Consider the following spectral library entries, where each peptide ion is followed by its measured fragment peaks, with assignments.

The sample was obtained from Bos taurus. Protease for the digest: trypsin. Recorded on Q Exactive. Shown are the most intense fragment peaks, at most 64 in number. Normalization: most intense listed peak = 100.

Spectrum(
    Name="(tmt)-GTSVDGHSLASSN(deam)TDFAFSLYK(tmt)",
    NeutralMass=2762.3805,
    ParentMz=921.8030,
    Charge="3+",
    peak_mz=np.array([101.071,110.071,120.081,136.076,138.055,141.102,159.092,169.097,173.129,173.149,175.119,201.123,204.086,230.170,248.181,282.120,347.196,376.276,419.220,428.230,442.227,462.741,471.746,473.333,475.269,476.738,479.266,485.743,512.852,515.295,519.285,528.287,533.279,539.338,542.286,574.339,577.804,612.313,612.815,616.349,621.317,652.428,689.367,739.456,746.387,819.482,820.472,830.393,883.449,886.525,903.453,939.441,957.558,970.478,1024.696,1104.632,1154.585,1219.660,1320.698,1321.712,1435.713,1522.736,1609.770,1680.819]),
    y=np.array([5,100,25,18,7,5,7,9,7,6,7,8,6,72,54,5,6,44,5,26,37,10,15,11,5,45,5,69,6,8,9,7,24,35,19,5,27,7,8,5,7,13,33,29,35,13,9,11,10,27,6,5,14,7,5,13,5,9,9,10,7,6,6,6]),
    label=["","immonium H","immonium F","immonium Y","","","","","int(SL-CO)","","","int(SL)","","whole tag","","int(GHS)","","y1","","","b7(2+)","","","","b3","b8-H2O(2+)","","b8(2+)","","","","","b9-H2O(2+)","y2","b9(2+)","b4","b10(2+)","b11-H2O(2+)","b11-H2O(2+) iso1","","b11(2+)","y3","b5","y4","b6","","","b15(2+)","b7","y5","","b17(2+)","y6","b8","","y7","b10","y8","y9","y9 iso1","y10","","y12","y13"]
)
Probability correct: 0.95